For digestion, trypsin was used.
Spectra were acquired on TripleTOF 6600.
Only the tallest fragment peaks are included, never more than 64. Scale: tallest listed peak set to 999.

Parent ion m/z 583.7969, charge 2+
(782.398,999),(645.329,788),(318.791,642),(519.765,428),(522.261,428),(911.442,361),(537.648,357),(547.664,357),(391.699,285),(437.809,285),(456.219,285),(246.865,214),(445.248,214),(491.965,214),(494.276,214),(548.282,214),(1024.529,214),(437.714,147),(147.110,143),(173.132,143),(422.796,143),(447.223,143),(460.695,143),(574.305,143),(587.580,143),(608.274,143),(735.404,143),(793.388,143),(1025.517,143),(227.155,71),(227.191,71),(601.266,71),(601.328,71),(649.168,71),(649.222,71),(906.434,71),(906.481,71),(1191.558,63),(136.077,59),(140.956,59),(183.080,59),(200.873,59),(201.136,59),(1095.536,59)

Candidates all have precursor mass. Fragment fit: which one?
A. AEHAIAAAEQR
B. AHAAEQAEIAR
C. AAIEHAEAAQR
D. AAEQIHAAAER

C, which is AAIEHAEAAQR. Match counts for b and y ions: 5 for A, 3 for B, 12 for C and 3 for D.

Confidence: high
Peak identities: 391.70: y7++; 445.25: y4+; 447.22: y8-H2O++; 456.22: y8++; 494.28: a5+; 522.26: b5+; 548.28: y10++; 574.31: y5+; 645.33: y6+; 782.40: y7+; 793.39: b8+; 911.44: y8+; 1024.53: y9+; 1095.54: y10+